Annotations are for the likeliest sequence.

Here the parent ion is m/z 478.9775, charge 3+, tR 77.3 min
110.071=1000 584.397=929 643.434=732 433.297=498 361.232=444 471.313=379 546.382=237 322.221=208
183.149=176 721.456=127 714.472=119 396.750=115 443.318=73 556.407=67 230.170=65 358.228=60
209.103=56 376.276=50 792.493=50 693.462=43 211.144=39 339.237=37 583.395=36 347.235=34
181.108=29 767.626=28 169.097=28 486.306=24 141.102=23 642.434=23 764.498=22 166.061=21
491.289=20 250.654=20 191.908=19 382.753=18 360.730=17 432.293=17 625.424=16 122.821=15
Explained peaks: imm. H (110.071), int(AP-28) (141.102), int(AP) (169.097), int(HA-28) (181.108), int(PI-28) (183.149), int(HA) (209.103), int(PI) (211.144), tag ion (230.170), y(4)(2+) (322.221), b(2) (358.228), b(5)(2+) (361.232), y(1) (376.276), b(6)(2+) (396.750), y(2) (433.297), a(3) (443.318), b(3) (471.313), y(3) (546.382), b(4) (584.397), y(4)-18 (625.424), y(4) (643.434), a(5) (693.462), y(5) (714.472), b(5) (721.456), a(6) (764.498), b(6) (792.493)
Interpretation: [TMT6plex]-AGIIHAPIGK[TMT6plex]
Confidence: 99%
Formula: C61[13C]8H117N15[15N]2O15; Calculated mass: 1433.9124 Da; Error: -1.2 ppm; Cleavages seen: 8 of 9; Source protein: Large ribosomal subunit protein uL1 (rplA, A0A0D6U4U2); Position in protein: 168-177; Taxon: Lacticaseibacillus rhamnosus

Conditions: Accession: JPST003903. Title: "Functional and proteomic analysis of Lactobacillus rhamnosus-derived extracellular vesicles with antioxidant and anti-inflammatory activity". Origin (species): Lacticaseibacillus rhamnosus. Experimental condition: strain: BS-Pro-8 (KCTC 15876BP); material: bacterial vesicles (extracellular vesicles and cell-derived vesicles, pooled); method: TMT 6-plex, nano-LC C18, Orbitrap Exploris 480; tmt channels: extracellular vesicles and cell-derived vesicles. Cleaved with trypsin. How were the ions fragmented? By HCD.